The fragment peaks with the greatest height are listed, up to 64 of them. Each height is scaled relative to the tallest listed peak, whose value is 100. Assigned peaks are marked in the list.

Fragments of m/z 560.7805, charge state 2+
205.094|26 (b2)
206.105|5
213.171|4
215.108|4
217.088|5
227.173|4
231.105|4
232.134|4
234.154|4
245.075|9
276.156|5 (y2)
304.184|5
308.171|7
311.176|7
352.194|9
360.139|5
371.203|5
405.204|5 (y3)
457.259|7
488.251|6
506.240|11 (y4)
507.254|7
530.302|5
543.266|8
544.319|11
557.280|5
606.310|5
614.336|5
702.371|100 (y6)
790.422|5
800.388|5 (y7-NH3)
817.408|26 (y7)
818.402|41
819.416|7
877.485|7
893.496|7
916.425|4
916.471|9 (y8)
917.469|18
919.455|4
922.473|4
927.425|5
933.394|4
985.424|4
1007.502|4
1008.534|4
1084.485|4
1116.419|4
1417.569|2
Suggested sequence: GFVDPVTEEK (99%)
Elemental formula: C50H77N11O18 | Theoretical neutral mass: 1119.5448 Da | Matched intensity: 41% | Bond coverage: 6 of 9 | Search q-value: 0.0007 | Stretches of unproven order: G1-F2, P5-V6, E9-K10

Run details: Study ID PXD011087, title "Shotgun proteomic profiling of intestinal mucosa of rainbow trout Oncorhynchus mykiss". Species sampled: Oncorhynchus mykiss. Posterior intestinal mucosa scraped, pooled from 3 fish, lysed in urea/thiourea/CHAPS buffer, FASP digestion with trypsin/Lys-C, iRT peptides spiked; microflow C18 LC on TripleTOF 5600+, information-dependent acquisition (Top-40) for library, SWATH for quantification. Conditions of this sample: material: posterior intestinal mucosa; treatment: Yersinia ruckeri biotype 2 (A7959-11) bath exposure; time: 3 days post exposure; extract: FASP tryptic digest. The protein sample was treated with trypsin for digestion. Instrument for these spectra: TripleTOF 5600.